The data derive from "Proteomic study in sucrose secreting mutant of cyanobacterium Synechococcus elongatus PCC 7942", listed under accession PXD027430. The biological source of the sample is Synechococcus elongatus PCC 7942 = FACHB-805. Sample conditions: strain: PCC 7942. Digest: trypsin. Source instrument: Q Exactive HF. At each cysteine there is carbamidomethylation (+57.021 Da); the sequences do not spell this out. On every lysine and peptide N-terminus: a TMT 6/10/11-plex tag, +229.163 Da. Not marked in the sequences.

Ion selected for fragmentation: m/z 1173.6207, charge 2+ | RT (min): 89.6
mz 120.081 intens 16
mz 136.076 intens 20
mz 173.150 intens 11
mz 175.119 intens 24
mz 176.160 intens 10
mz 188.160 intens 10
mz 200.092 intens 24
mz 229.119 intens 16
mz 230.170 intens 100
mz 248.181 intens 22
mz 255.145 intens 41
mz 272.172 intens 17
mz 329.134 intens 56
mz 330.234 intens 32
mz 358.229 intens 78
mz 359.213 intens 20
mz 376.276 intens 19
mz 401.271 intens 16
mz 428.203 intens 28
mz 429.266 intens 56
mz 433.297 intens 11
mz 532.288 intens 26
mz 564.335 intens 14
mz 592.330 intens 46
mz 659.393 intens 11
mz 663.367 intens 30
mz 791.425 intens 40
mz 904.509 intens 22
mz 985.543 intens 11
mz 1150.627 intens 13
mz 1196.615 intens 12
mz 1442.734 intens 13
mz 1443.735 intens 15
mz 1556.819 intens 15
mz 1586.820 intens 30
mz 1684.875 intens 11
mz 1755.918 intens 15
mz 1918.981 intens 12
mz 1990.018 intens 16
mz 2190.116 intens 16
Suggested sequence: QAYAQLYELGFTSLPYPR
Assignment confidence: 0.99
Modifications: only the fixed ones | Precursor mass error: +0.4 ppm | Explained intensity: 63% | Backbone bonds with an ion: 10 of 17 | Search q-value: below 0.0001
Assignments:
immonium F 120.081
immonium Y 136.076
y1 175.119
cleaved tag 230.170
y2-NH3 255.145
y2 272.172
a1 330.234
b1 358.229
a2 401.271
b2 429.266
y4 532.288
a3 564.335
b3 592.330
b4 663.367
b5 791.425
b6 904.509
y10 1150.627
b8 1196.615
y12 1442.734
y12 M+1 1443.735